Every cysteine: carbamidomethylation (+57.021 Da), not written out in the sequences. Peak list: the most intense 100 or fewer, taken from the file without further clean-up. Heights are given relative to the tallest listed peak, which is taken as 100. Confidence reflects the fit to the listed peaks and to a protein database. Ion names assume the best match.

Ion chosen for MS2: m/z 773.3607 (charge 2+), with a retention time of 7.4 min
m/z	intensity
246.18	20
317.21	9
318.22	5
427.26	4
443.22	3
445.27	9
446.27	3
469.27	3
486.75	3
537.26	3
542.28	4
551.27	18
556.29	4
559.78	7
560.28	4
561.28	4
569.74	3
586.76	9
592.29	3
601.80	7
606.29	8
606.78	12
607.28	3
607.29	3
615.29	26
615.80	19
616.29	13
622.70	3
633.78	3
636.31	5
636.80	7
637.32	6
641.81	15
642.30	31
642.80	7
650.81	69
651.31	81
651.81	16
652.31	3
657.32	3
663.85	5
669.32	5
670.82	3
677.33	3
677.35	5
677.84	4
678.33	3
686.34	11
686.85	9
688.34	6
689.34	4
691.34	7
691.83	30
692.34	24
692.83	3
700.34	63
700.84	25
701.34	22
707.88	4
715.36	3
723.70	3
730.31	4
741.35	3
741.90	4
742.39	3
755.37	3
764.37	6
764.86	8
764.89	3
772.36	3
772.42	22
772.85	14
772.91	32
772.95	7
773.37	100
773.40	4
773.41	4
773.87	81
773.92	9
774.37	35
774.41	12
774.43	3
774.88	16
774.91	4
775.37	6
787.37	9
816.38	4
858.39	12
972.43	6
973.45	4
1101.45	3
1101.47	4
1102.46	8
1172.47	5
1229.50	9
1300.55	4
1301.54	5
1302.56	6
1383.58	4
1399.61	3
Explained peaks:
246.18 → y2
317.21 → y3
427.26 → y4-H2O
445.27 → y4
446.27 → y4 13C
469.27 → b4
551.27 → b11²⁺
615.29 → b12²⁺
650.81 → b13²⁺
688.34 → y6
700.34 → b7
741.35 → y7-H2O
742.39 → y7-NH3
787.37 → b8
858.39 → b9
1101.47 → b11
1229.50 → b12
1300.55 → b13
1302.56 → y13-H2O
Call: KPQDSGSSANEQAVQ (confidence 98%)
Formula: C61H100N20O27
Monoisotopic mass: 1544.7067 Da
Matched intensity: 24%
Cleavages seen: 7 of 14
Source protein: Elongin-B (ELOB, Q15370)
Location: 104-118
Observed mass: 1544.707 Da
Peptide ends: one end was not made by the enzyme

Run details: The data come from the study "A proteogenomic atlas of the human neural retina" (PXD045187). Sample: Homo sapiens. Conditions of this sample: material: neural retina; clinical group: healthy (no visual impairment). Proteins were cut into peptides with chymotrypsin. Data were collected on timsTOF Pro 2. Fragment masses are of low resolution, good to about 0.5 m/z.